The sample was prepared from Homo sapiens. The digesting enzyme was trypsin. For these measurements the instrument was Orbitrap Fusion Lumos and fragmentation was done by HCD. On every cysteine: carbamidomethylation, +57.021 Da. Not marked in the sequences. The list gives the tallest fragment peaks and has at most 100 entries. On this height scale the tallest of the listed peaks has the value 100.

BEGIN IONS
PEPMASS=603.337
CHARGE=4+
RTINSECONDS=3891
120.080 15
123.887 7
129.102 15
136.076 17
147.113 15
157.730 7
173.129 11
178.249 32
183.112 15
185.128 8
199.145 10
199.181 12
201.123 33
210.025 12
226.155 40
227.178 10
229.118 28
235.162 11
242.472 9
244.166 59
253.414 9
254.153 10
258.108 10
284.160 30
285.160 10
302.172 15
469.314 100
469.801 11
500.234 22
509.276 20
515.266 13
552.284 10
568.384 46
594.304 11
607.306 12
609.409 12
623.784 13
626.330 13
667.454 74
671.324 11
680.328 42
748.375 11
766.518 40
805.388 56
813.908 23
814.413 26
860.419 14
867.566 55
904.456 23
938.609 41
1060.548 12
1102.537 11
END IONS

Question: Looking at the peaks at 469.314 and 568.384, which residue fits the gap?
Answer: They sit 99.070 apart, and that matches valine (V) (residue mass 99.068).

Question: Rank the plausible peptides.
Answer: {"LDGDVLM[Oxidation]KDVQEIATVVVPKPK": 0.99}

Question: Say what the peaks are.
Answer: y1-H2O (129.102), y1 (147.113), internal IA (185.128), internal VV (199.145), a2 (201.123), y2-H2O (226.155), b2 (229.118), y4^2 (235.162), y2 (244.166), internal QE (258.108), y4 (469.314), y9^2 (469.801), b5 (500.234), y5 (568.384), y6 (667.454), b12-H2O^2 (671.324), b12^2 (680.328), y7 (766.518), b15-H2O^2 (813.908), b15-NH3^2 (814.413), y8 (867.566), y9 (938.609), b10 (1102.537)

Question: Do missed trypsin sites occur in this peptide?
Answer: The sequence shows 1: after K8.

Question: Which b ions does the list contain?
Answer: b2, b5, b10 and b12.

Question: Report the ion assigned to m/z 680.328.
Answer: m/z 680.328 = b12^2; the first 12 residues (LDGDVLMKDVQE), charge 2+.

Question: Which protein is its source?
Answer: Protein LLP homolog (LLPH, Q9BRT6), residues 35 to 56.